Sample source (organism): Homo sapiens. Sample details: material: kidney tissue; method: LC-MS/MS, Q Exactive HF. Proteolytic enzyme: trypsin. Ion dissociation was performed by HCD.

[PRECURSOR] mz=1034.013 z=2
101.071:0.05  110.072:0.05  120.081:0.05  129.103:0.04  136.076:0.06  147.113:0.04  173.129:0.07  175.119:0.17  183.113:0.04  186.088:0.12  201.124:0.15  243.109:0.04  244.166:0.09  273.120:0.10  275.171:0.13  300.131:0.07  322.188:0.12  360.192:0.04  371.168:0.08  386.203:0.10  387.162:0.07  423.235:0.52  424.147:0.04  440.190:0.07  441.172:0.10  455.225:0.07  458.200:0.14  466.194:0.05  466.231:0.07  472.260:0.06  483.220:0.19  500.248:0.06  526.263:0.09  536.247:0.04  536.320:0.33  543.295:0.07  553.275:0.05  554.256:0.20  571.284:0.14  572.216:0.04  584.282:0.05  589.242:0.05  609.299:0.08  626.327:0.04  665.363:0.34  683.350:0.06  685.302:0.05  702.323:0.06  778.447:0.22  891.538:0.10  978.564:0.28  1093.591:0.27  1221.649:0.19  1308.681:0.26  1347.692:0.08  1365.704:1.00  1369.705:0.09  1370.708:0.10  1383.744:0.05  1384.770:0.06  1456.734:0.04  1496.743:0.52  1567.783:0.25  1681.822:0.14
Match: LSGQNAMGSQDSLLEITFR
Assignment confidence: confident, 99%
Modified residues: none
Molecular formula: C87H143N25O31S
Protein match: Carboxyl-terminal PDZ ligand of neuronal nitric oxide synthase protein (NOS1AP, O75052)
Position in protein: 363-381
Protein's organism: Homo sapiens
Neutral mass: 2066.011 Da
Order not fixed by the main ion series: L1-S2, G3-Q4
Explained peaks:
101.071:0.05 [Imm-Q]  110.072:0.05 [?]  120.081:0.05 [Imm-F]  129.103:0.04 [?]  136.076:0.06 [?]  147.113:0.04 [?]  173.129:0.07 [a2]  175.119:0.17 [y1]  183.113:0.04 [b2-18]  186.088:0.12 [internal GQ]  201.124:0.15 [b2]  243.109:0.04 [internal QN]  244.166:0.09 [?]  273.120:0.10 [internal SGQ]  275.171:0.13 [?]  300.131:0.07 [internal GQN]  322.188:0.12 [y2]  360.192:0.04 [?]  371.168:0.08 [internal GQNA]  386.203:0.10 [b4]  387.162:0.07 [internal SGQN]  423.235:0.52 [y3]  424.147:0.04 [?]  440.190:0.07 [?]  441.172:0.10 [?]  455.225:0.07 [?]  458.200:0.14 [?]  466.194:0.05 [?]  466.231:0.07 [?]  472.260:0.06 [?]  483.220:0.19 [b5-17]  500.248:0.06 [b5]  526.263:0.09 [?]  536.247:0.04 [?]  536.320:0.33 [y4]  543.295:0.07 [?]  553.275:0.05 [b6-18]  554.256:0.20 [b6-17]  571.284:0.14 [b6]  572.216:0.04 [?]  584.282:0.05 [?]  589.242:0.05 [?]  609.299:0.08 [?]  626.327:0.04 [?]  665.363:0.34 [y5]  683.350:0.06 [y12(2+)]  685.302:0.05 [b7-17]  702.323:0.06 [b7]  778.447:0.22 [y6]  891.538:0.10 [y7]  978.564:0.28 [y8]  1093.591:0.27 [y9]  1221.649:0.19 [y10]  1308.681:0.26 [y11]  1347.692:0.08 [y12-18]  1365.704:1.00 [y12]  1369.705:0.09 [?]  1370.708:0.10 [?]  1383.744:0.05 [?]  1384.770:0.06 [?]  1456.734:0.04 [?]  1496.743:0.52 [y13]  1567.783:0.25 [y14]  1681.822:0.14 [y15]